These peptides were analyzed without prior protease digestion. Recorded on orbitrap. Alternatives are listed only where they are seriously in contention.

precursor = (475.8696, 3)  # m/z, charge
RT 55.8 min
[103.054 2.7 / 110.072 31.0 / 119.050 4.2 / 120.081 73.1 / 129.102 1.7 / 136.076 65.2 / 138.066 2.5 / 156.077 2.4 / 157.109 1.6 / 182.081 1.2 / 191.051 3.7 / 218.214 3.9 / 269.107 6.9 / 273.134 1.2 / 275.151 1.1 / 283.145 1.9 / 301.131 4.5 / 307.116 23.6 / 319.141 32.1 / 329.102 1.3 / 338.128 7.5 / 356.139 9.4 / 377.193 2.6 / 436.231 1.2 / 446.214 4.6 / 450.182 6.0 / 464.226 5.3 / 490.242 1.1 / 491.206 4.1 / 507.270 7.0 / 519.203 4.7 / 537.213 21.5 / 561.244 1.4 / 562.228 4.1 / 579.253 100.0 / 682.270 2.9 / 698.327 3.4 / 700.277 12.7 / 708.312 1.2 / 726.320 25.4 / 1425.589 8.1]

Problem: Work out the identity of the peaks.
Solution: 110.072 immonium H; 120.081 immonium F; 136.076 immonium Y; 182.081 y1; 269.107 y4²⁺; 301.131 y2-H2O; 319.141 y2; 338.128 int SMH-H2O; 356.139 int SMH; 377.193 b3; 436.231 a4; 446.214 b4-H2O; 450.182 y3; 464.226 b4; 519.203 y4-H2O; 537.213 y4; 561.244 b5-H2O; 562.228 b5-NH3; 579.253 b5; 682.270 y5-H2O; 698.327 a6; 700.277 y5; 708.312 b6-H2O; 726.320 b6; 1425.589 precursor

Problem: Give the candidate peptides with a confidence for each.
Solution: RYGSDFYSMHY (99%)